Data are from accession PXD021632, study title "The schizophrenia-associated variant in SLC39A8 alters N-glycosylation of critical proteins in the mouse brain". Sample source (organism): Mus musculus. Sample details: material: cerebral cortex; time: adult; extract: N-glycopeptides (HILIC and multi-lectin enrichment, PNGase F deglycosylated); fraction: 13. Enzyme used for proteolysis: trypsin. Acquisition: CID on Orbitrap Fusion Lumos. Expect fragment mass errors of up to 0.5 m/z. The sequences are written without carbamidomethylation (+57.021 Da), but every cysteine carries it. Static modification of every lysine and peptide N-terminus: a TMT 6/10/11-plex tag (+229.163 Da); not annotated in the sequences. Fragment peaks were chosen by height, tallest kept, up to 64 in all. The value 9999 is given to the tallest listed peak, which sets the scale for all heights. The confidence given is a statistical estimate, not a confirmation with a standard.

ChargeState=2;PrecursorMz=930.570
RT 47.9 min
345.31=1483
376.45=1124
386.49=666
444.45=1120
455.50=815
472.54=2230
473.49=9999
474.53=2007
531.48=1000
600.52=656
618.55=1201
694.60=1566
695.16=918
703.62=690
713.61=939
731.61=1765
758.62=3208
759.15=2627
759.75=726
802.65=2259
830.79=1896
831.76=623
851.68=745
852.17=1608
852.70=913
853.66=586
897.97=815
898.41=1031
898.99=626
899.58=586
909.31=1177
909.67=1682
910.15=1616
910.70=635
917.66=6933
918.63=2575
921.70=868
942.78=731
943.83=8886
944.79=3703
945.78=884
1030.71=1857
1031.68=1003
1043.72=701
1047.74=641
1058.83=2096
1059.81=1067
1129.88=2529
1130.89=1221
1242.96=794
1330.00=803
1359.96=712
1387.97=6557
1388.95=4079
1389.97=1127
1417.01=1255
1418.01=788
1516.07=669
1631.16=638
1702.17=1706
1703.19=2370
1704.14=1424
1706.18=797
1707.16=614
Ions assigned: 376.45 = y1, 473.49 = y2, 830.79 = y3, 943.83 = y4, 1058.83 = y5, 1129.88 = y6, 1242.96 = y7, 1330.00 = y8, 1417.01 = y9, 1516.07 = y10, 758.62 = y10++, 345.31 = b1, 444.45 = b2, 531.48 = b3, 618.55 = b4, 731.61 = b5, 802.65 = b6, 917.66 = b7, 1030.71 = b8, 1387.97 = b9, 694.60 = b9++, 455.50 = y2-H2O, 600.52 = b4-H2O, 713.61 = b5-H2O, 703.62 = a5, 1359.96 = a9, 921.70 = precursor-H2O++, 474.53 = y2 M+1, 831.76 = y3 M+1, 918.63 = b7 M+1, 944.79 = y4 M+1, 1031.68 = b8 M+1, 1059.81 = y5 M+1, 1130.89 = y6 M+1, 1388.95 = b9 M+1, 1418.01 = y9 M+1
Possible identities:
- N[Deamidated]VSSLADLKPK (prob. 99%)
Mods: deamidation on N1
Monoisotopic mass: 1859.1336 Da
Bonds covered: 10 of 10
Source protein: SLIT and NTRK-like protein 1 (Slitrk1, Q810C1)
Protein positions: 363-373
Species: Mus musculus
Observed mass: 1859.125 Da